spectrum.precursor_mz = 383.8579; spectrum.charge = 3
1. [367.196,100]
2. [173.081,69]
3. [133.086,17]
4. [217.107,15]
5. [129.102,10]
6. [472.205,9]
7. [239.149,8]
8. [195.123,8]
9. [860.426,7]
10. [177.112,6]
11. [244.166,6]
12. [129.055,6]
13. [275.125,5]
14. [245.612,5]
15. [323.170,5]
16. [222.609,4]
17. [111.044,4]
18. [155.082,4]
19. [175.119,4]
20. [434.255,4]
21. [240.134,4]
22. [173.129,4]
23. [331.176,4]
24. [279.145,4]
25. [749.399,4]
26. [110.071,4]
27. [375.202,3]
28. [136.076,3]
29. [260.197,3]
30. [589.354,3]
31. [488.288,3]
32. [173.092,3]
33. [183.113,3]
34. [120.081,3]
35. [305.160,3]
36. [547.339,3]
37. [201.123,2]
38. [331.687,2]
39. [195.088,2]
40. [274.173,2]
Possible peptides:
1. EAAESDIMKR	probable
Modified residues: none | Chemical formula: C46H80N14O18S | Theoretical neutral mass: 1148.5496 Da | Matched intensity: 10% | Bonds covered: 5 of 9 | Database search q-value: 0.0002 | Order not fixed by the main ion series: E1-E4, M8-K9
Peak assignments:
a2 173.09
y1 175.12
y4++ 274.17
y5-NH3++ 323.17
y5++ 331.69
y6++ 375.20
y3 434.26
y4 547.34
y6 749.40
y7-H2O 860.43

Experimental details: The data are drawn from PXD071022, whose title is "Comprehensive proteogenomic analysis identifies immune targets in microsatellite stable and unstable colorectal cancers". Sample source (organism): Homo sapiens. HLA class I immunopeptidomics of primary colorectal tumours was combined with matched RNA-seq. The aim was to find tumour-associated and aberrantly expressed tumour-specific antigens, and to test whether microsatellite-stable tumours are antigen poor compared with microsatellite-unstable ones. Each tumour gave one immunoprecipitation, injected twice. Sample details: material: primary tumor tissue (colon); clinical group: colorectal adenocarcinoma; extract: HLA class I peptides (W6/32 immunoprecipitation). The experiment did not involve protease digestion of the sample. The instrument was Orbitrap Ascend.